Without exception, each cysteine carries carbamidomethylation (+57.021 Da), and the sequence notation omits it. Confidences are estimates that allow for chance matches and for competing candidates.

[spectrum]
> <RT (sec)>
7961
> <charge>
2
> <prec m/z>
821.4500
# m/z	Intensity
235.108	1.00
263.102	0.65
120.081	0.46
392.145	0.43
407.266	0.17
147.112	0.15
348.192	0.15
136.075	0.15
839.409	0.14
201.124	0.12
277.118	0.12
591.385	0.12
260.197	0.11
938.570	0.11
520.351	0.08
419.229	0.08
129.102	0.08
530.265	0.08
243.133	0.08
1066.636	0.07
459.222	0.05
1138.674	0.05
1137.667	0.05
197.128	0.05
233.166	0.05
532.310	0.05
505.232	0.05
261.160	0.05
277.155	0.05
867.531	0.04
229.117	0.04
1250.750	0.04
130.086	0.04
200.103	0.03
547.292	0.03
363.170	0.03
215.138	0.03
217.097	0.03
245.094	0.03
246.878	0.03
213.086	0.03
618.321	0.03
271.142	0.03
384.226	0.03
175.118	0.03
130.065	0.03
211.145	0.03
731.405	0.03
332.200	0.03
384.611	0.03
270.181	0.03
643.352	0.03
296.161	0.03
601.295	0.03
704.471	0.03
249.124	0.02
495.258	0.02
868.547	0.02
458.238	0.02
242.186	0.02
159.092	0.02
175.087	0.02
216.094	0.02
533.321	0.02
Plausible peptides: {"DFELAQAYLALFLK": "99%"}
PTMs: none
Error: +2.5 ppm
Share of listed intensity explained: 80%
Cleavages seen: 12 of 13
Protein match: WD repeat-containing protein 36 (WDR36, Q8NI36)
Precursor neutral mass: 1640.885 Da
Peak annotations: y(1) at 147.112, y(2) at 260.197, y(3) at 407.266, y(4) at 520.351, y(5) at 591.385, y(6) at 704.471, y(7) at 867.531, y(8) at 938.570, y(9) at 1066.636, y(10) at 1137.667, y(11) at 1250.750, b(2) at 263.102, b(3) at 392.145, b(4) at 505.232, y(1)-H2O at 129.102, y(1)-NH3 at 130.086, y(2)-H2O at 242.186, b(2)-H2O at 245.094, a(2) at 235.108, internal AQ at 200.103, internal EL-CO at 215.138, internal LF-CO at 233.166, internal EL at 243.133, internal FE-CO at 249.124, internal LF at 261.160, internal AQA at 271.142, internal FE at 277.118, internal YL at 277.155, internal AYL at 348.192, internal LAQA at 384.226, internal AYLA at 419.229, immonium F at 120.081, immonium Y at 136.075, y(10) M+1 at 1138.674

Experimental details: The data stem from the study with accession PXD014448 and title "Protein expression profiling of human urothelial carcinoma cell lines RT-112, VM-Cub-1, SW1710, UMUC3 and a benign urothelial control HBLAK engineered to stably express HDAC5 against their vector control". Sample origin: Homo sapiens. Cells lysed in urea/thiourea/CHAPS buffer, proteins stacked in acrylamide gel, in-gel trypsin digestion; label-free LC-MS on Ultimate 3000 RSLC with 2 h gradient and Q Exactive Plus, data-dependent top10; MaxQuant LFQ. Conditions of this sample: strain: RT-112; material: cultured cells; genotype: empty vector control; health: urothelial carcinoma; medium: DMEM GlutaMAX with 10% fetal calf serum. Digestion: trypsin. Fragmentation was carried out by HCD.